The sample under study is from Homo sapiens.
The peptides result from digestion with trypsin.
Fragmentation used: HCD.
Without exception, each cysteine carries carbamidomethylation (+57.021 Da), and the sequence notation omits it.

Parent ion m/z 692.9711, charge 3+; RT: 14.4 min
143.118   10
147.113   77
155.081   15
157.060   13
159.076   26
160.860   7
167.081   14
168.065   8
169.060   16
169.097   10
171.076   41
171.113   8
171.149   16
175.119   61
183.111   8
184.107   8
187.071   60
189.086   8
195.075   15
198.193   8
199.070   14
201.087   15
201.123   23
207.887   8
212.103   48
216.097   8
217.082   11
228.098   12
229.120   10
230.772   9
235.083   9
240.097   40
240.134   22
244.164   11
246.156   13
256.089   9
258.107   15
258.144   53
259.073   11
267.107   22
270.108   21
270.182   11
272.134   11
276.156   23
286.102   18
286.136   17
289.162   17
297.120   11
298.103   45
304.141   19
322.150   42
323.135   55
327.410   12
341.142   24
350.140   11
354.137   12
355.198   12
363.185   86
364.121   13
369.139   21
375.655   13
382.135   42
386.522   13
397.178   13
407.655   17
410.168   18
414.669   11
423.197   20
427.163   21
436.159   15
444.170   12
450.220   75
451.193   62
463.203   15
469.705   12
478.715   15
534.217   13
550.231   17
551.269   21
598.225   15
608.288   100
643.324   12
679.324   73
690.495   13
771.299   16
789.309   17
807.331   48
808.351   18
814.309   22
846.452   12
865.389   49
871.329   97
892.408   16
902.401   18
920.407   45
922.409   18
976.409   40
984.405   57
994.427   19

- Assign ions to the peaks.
  y6 (608.288) | b8 (871.329) | y3 (363.185) | y1 (147.113) | y4 (450.220) | y7 (679.324) | b4 (451.193) | internal EG (187.071) | b9 (984.405) | y2-H2O (258.144) | y9 (865.389) | b8-CH4SO (807.331) | b9-CH4SO (920.407) | b3 (322.150) | internal TS-H2O (171.076) | y10-H2O (976.409) | internal GEA-H2O (240.097) | internal GT (159.076) | b6-H2O^2 (341.142) | y2 (276.156) | internal VE-CO (201.123) | b7 (814.309) | internal HE (267.107) | b8-H2O^2 (427.163) | y5 (551.269) | a4 (423.197) | b3-H2O (304.141) | y10 (994.427) | b7^2 (407.655) | internal EG-H2O (169.060) | internal GEA (258.107) | b5 (598.225) | internal EA (201.087) | b8^2 (436.159) | b2-H2O (167.081) | internal TD-H2O (199.070) | internal SHE (354.137) | internal GLV (270.182) | internal TD (217.082) | b6^2 (350.140) | internal VE (229.120) | internal GL-CO (143.118) | internal TS (189.086) | internal GL (171.113)

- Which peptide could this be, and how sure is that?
  PSHEM(+15.99)TDGLVEGEAGTSSEK (prob. 0.99)

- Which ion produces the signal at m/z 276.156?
  The peak at m/z 276.156 belongs to y2, i.e. the last 2 residues (EK), charge 1+.

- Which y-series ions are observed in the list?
  y1, y2, y3, y4, y5, y6, y7, y9 and y10.

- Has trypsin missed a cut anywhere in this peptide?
  There are none.